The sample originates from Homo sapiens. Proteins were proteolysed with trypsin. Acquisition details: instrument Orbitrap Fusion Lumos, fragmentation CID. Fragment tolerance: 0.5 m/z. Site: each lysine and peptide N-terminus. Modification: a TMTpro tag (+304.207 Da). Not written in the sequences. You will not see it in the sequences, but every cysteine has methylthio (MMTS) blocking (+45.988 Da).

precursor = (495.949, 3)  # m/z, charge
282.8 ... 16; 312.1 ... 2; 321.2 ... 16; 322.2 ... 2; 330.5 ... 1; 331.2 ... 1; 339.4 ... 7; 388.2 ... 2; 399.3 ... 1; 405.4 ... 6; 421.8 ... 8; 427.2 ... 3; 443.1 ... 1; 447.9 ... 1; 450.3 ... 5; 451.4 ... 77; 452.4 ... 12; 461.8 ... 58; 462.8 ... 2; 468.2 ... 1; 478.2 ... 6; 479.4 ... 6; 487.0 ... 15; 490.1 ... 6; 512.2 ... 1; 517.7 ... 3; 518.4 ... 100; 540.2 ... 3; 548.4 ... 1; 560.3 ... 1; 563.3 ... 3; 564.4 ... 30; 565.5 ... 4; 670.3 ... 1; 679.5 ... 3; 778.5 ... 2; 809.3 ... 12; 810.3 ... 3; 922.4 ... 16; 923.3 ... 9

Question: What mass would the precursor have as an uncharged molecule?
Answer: Computed: 1484.825 Da. Method: (m/z − 1.00728) × 3.

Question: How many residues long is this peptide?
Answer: It contains 7 residues.

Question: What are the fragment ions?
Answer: {"y2 2+": 282.8, "y3 2+": 339.4, "y1": 451.4, "y1 M+1": 452.4, "b5 2+": 461.8, "precursor-H2O 3+": 490.1, "b6 2+": 518.4, "b2": 563.3, "y2": 564.4, "y2 M+1": 565.5, "b4": 809.3, "b4 M+1": 810.3, "b5": 922.4, "b5 M+1": 923.3}

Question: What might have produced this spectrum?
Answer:
1. EEPCLLK	95%